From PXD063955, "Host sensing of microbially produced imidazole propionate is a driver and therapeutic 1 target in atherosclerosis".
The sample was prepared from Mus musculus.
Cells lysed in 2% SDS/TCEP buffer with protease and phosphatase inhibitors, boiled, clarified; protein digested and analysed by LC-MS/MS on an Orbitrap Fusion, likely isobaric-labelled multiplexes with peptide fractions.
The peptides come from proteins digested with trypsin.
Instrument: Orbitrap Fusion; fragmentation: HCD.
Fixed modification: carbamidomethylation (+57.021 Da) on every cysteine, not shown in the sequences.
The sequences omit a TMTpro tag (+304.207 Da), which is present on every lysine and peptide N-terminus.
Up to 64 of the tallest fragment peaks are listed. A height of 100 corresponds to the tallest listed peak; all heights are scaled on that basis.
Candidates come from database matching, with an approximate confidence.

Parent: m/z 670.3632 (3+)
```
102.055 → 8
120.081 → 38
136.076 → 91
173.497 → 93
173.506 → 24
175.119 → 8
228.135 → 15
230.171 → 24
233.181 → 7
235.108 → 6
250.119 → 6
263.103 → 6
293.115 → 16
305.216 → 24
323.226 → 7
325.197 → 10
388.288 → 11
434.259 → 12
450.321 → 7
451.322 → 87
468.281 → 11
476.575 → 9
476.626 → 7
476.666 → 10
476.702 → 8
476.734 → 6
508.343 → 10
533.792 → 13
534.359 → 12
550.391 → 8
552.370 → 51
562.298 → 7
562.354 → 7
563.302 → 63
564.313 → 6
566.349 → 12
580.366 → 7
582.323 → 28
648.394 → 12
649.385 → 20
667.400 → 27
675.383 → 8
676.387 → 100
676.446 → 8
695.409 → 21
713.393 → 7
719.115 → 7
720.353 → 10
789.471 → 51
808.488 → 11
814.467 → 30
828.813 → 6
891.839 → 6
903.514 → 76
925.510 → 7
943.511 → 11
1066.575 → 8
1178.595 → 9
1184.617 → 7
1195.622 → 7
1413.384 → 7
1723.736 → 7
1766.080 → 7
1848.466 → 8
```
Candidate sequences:
* EEIINYEFDTK 0.99
Calculated monoisotopic mass: 2008.0650 Da; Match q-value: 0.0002; Measured neutral mass: 2008.068 Da; Order not shown by the fragments: none
Assigned peaks: [(102.055, "imm. E"), (120.081, "imm. F"), (136.076, "imm. Y"), (228.135, "IN internal"), (235.108, "FD-CO internal"), (263.103, "FD internal"), (293.115, "YE internal"), (305.216, "whole tag"), (325.197, "y3-H2O^2"), (434.259, "b1"), (451.322, "y1"), (534.359, "y2-H2O"), (552.370, "y2"), (563.302, "b2"), (648.394, "a3"), (649.385, "y3-H2O"), (667.400, "y3"), (676.387, "b3"), (789.471, "b4"), (814.467, "y4"), (903.514, "b5"), (943.511, "y5"), (1066.575, "b6"), (1178.595, "b7-NH3"), (1195.622, "b7")]